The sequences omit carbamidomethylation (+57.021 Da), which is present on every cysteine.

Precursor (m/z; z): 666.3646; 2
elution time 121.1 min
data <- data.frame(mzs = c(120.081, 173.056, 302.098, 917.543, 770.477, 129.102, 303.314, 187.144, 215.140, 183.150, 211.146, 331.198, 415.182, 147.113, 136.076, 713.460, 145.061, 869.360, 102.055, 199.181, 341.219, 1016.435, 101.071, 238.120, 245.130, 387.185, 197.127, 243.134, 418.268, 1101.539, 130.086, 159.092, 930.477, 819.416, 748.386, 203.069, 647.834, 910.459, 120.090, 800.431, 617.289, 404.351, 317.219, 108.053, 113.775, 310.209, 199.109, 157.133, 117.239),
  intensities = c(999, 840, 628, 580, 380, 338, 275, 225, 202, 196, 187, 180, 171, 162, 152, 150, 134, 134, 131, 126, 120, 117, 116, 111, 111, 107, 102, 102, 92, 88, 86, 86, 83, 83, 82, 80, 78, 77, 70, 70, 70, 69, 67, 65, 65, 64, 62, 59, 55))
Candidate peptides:
* (carb)-EEIFGPVVTVAK: 90%
PTMs: carbamylation on the N-terminus | Precursor mass error: +1.0 ppm | Observed mass: 1330.715 Da
Fragment ions:
| m/z | ion |
|---|---|
| 147.113 | y1 |
| 317.219 | y3 |
| 418.268 | y4 |
| 713.460 | y7 |
| 770.477 | y8 |
| 917.543 | y9 |
| 173.056 | b1 |
| 302.098 | b2 |
| 415.182 | b3 |
| 129.102 | y1-H2O |
| 130.086 | y1-NH3 |
| 145.061 | a1 |
| 387.185 | a3 |
| 197.127 | PV internal |
| 215.140 | EI-CO internal |
| 243.134 | EI internal |
| 102.055 | immonium E |
| 120.081 | immonium F |

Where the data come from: Protein digestion was performed with trypsin. The data were collected using HCD fragmentation.